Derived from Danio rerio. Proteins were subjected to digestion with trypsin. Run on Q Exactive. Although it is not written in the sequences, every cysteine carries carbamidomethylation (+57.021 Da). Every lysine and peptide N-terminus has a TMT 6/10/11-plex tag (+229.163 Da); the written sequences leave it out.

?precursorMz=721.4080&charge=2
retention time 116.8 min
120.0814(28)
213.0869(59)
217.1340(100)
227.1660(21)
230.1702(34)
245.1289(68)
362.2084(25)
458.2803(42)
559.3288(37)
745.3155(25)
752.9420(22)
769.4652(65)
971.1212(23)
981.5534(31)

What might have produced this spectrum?
1. LDTPLPDVPFV (prob. 0.99)

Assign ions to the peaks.
362.2084 is y3, 458.2803 is b2, 559.3288 is b3, 769.4652 is b5, 981.5534 is b7, 120.0814 is imm F, 230.1702 is cleaved tag

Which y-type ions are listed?
y3.

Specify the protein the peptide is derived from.
Cytochrome c oxidase subunit 4 (cox4i1l, F1R6I1), residues 47 to 57.

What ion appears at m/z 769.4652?
At m/z 769.4652: b5, corresponding to the first 5 residues (LDTPL), charge 1+.